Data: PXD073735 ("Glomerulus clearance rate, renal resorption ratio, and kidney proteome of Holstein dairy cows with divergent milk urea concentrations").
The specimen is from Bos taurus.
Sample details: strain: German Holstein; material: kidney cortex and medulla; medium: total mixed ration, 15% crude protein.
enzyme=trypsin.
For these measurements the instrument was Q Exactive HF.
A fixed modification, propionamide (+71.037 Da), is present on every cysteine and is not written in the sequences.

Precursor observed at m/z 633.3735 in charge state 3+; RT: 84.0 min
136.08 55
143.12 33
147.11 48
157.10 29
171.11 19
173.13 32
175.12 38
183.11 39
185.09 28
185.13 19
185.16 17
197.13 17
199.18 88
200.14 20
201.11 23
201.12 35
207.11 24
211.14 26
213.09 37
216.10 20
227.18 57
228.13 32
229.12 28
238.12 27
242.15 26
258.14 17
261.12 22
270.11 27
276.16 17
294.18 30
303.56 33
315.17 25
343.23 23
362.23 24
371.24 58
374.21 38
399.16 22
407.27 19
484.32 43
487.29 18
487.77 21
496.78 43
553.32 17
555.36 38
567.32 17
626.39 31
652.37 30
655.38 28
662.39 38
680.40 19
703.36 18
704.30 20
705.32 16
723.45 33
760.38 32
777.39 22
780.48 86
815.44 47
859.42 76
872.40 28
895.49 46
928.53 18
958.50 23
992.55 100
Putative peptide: LLPSAPLTLPDGPAAIPVR - almost certain
Calculated mass: 1897.1037 Da
Intensity explained: 33%
Bond coverage: 10 of 18
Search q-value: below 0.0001
Species: Bos taurus
Measured neutral mass: 1897.099 Da
Fragment annotation:
175.12: y1
371.24: y3
484.32: y4
555.36: y5
626.39: y6
723.45: y7
362.23: y7 2+
895.49: y9
992.55: y10
496.78: y10 2+
553.32: y11 2+
227.18: b2
487.77: y10-H2O 2+
199.18: a2
270.11: int. PDG
567.32: int. PSAPLT